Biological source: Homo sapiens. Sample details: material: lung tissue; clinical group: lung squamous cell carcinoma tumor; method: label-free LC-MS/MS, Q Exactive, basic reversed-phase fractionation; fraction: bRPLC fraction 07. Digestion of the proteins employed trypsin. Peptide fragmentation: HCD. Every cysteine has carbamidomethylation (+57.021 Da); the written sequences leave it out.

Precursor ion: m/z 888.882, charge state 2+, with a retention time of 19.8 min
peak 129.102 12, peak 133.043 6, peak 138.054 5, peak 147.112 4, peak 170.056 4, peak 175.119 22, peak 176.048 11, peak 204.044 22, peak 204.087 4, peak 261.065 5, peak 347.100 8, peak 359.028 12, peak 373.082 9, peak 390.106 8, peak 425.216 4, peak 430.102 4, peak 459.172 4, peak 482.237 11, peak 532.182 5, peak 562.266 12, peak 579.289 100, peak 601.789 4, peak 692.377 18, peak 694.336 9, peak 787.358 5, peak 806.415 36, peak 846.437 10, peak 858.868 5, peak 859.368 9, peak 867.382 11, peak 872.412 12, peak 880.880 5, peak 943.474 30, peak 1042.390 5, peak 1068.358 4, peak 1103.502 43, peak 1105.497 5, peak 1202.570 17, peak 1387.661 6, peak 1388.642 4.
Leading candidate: [Carbamyl]-CGEGQVCHNLPGSYR
Assignment confidence: 0.99
Alternative assignments: n/a
Modifications: carbamylation on the N-terminus
Species: Homo sapiens
Observed mass: 1775.749 Da
Order not fixed by the main ion series: G4-Q5, S13-Y14
Identified fragments:
- immonium C(cam), 133.043
- y1, 175.119
- a1, 176.048
- b1, 204.044
- b2, 261.065
- b3, 390.106
- y3, 425.216
- y4, 482.237
- y5-NH3, 562.266
- y5, 579.289
- y10(2+), 601.789
- y6, 692.377
- y12(2+), 694.336
- y14(2+), 787.358
- y7, 806.415
- y8, 943.474
- b9-NH3, 1068.358
- y9, 1103.502
- y10, 1202.570
- y12, 1387.661